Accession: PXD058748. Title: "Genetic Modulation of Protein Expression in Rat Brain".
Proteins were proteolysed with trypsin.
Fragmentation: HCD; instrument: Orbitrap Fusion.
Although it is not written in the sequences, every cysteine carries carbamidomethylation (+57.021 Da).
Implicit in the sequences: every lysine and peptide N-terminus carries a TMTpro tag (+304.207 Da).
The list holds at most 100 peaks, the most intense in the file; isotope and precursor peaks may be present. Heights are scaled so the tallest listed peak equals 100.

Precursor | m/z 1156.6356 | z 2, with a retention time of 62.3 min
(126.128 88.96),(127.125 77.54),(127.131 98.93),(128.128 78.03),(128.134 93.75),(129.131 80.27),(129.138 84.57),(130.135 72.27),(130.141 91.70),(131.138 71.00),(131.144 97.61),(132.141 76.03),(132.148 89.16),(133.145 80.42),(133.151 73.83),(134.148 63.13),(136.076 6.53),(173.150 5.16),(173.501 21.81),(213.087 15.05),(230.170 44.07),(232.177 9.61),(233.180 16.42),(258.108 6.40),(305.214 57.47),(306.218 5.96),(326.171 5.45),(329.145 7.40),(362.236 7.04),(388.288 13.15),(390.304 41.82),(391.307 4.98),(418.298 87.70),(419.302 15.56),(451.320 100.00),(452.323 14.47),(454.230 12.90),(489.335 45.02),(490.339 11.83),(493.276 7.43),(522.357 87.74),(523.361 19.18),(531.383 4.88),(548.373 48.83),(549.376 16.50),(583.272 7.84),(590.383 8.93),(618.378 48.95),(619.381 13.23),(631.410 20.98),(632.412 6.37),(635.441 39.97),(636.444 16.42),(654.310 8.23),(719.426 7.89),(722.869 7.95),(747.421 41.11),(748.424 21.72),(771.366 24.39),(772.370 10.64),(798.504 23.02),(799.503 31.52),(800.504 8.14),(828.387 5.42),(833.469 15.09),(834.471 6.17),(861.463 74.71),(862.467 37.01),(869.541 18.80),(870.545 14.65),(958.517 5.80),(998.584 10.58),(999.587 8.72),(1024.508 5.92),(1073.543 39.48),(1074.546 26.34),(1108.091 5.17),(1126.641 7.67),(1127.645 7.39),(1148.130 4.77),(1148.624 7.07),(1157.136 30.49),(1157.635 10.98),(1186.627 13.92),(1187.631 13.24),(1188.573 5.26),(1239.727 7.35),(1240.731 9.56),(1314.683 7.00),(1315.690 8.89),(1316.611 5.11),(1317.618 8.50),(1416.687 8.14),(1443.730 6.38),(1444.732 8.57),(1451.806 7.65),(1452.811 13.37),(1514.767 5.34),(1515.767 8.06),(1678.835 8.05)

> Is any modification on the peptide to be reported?
None.

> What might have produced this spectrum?
LAEENPDLQEAYIAK
Probability correct: 99%
Close rivals: none in contention

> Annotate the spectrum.
126.128: reporter ion; 127.125: reporter ion; 127.131: reporter ion; 128.128: reporter ion; 128.134: reporter ion; 129.131: reporter ion; 129.138: reporter ion; 130.135: reporter ion; 130.141: reporter ion; 131.138: reporter ion; 131.144: reporter ion; 132.141: reporter ion; 132.148: reporter ion; 133.145: reporter ion; 133.151: reporter ion; 134.148: reporter ion; 136.076: imm Y; 213.087: int(PD); 258.108: int(QE); 305.214: intact tag; 306.218: intact tag iso1; 326.171: int(PDL); 329.145: int(QEA); 390.304: a1; 391.307: a1 iso1; 418.298: b1; 419.302: b1 iso1; 451.320: y1; 452.323: y1 iso1; 454.230: int(PDLQ); 489.335: b2; 490.339: b2 iso1; 522.357: y2; 523.361: y2 iso1; 583.272: int(PDLQE); 590.383: a3; 618.378: b3; 619.381: b3 iso1; 635.441: y3; 636.444: y3 iso1; 654.310: int(PDLQEA); 719.426: a4; 747.421: b4; 748.424: b4 iso1; 798.504: y4; 833.469: a5; 834.471: a5 iso1; 861.463: b5; 862.467: b5 iso1; 869.541: y5; 870.545: y5 iso1; 958.517: b6; 998.584: y6; 999.587: y6 iso1; 1073.543: b7; 1074.546: b7 iso1; 1126.641: y7; 1127.645: y7 iso1; 1148.130: precursor-NH3++; 1148.624: precursor-NH3++ iso1; 1186.627: b8; 1187.631: b8 iso1; 1239.727: y8; 1240.731: y8 iso1; 1314.683: b9; 1315.690: b9 iso1; 1443.730: b10; 1444.732: b10 iso1; 1451.806: y10; 1452.811: y10 iso1; 1514.767: b11; 1515.767: b11 iso1

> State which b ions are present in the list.
b1, b2, b3, b4, b5, b6, b7, b8, b9, b10 and b11.

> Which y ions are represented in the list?
y1, y2, y3, y4, y5, y6, y7, y8 and y10.